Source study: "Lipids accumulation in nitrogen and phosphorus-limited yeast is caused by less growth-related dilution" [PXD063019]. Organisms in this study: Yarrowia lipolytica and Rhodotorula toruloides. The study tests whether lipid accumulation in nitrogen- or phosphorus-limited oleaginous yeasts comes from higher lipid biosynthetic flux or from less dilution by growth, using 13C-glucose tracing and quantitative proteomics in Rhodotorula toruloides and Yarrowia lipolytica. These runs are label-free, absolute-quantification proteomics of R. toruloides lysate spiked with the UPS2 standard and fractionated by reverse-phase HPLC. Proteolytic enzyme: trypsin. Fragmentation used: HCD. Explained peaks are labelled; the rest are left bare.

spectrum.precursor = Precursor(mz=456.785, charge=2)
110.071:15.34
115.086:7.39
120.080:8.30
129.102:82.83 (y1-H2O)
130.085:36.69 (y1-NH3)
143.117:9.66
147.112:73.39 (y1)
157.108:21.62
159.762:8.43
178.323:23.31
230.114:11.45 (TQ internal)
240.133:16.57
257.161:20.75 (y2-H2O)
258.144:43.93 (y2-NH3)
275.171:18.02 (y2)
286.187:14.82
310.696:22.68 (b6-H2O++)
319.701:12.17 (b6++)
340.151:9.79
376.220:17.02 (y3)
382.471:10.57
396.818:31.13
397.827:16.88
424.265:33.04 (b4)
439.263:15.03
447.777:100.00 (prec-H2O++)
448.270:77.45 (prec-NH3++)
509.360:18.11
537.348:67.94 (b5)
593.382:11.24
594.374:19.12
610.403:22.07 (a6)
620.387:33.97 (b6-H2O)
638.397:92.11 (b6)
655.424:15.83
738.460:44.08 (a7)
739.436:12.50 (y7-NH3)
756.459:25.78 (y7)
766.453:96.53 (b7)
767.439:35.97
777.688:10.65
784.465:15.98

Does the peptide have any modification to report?
No modification to report.

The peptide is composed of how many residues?
8 residues.

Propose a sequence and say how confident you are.
- RPGLLTQK	very high, 99%

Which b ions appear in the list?
b4, b5, b6 and b7.

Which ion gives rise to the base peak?
The annotation at m/z 447.777 is prec-H2O++, which stands for the whole peptide after loss of water.

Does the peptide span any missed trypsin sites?
There are none.

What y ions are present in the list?
y1, y2, y3 and y7.